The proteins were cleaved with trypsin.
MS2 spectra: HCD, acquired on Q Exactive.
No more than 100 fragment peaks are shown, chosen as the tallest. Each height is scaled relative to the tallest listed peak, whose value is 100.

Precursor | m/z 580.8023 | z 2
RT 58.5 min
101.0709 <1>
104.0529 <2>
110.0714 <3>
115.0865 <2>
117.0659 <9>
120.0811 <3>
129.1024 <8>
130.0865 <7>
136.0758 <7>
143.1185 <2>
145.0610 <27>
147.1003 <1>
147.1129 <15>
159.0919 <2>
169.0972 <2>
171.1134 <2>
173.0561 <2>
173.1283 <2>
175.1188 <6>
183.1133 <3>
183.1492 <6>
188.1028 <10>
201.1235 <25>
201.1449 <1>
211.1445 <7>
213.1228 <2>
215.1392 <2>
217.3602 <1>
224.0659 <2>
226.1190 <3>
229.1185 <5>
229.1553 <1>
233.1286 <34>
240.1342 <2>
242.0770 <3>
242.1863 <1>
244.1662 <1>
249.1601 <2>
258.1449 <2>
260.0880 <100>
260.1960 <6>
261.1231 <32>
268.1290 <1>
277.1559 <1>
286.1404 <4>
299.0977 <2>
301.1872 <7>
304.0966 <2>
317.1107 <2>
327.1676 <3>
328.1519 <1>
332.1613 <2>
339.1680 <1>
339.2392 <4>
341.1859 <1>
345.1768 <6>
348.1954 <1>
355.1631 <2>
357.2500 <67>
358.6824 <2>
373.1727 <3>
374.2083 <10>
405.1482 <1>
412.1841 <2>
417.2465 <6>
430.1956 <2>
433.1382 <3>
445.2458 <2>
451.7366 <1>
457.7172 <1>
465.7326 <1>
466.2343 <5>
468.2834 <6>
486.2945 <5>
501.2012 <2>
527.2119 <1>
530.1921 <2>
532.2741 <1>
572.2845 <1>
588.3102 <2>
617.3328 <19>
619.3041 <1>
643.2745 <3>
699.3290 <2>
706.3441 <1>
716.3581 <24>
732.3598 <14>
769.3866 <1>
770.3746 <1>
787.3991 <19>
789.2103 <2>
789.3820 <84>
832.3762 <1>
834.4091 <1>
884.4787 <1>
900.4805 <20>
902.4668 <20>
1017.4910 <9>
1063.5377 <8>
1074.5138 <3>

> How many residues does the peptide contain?
Residue count: 10.

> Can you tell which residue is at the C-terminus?
That is arginine (R).

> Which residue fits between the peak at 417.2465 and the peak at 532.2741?
It works out to 115.0276, which fits aspartate (D) (residue mass 115.0269).

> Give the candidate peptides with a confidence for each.
PYIAPSDLER
Probability: 99%
Also possible: none

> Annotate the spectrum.
mz,ion
175.1188,y1+
417.2465,y3+
532.2741,y4+
619.3041,y5+
716.3581,y6+
358.6824,y6++
787.3991,y7+
900.4805,y8+
1063.5377,y9+
261.1231,b2+
374.2083,b3+
445.2458,b4+
699.3290,y6-NH3+
769.3866,y7-H2O+
770.3746,y7-NH3+
233.1286,a2+
572.2845,prec-NH3++
136.0758,imm Y